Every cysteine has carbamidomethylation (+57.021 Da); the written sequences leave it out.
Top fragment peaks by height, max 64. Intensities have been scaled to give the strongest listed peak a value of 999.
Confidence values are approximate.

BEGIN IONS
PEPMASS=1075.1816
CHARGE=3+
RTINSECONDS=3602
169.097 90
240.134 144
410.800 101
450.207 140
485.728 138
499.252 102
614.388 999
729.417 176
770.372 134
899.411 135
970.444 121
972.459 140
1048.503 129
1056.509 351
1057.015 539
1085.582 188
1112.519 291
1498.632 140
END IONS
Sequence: [Acetyl]-AQKEEAAEAAAPASQNGDDLENLEDPEKLK [probable]
Mass error: +2.0 ppm; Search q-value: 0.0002; Species: Mus musculus
Marked peaks: 614.388 -> y5, 1057.015 -> y19²⁺ isotope, 1056.509 -> y19²⁺, 1112.519 -> b11, 1085.582 -> y9, 729.417 -> y6, 240.134 -> int. AAP, 450.207 -> b8²⁺, 972.459 -> y17²⁺, 485.728 -> b9²⁺, 899.411 -> b8, 770.372 -> b7, 970.444 -> b9, 499.252 -> b4, 169.097 -> int. AP

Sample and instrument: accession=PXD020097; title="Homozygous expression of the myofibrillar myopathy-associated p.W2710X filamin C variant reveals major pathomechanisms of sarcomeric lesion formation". Taxonomy: Mus musculus. Sample conditions: material: soleus muscle fiber sarcoplasm, laser-microdissected; extract: tryptic digest. Protease used: trypsin. Acquisition was done on Q Exactive.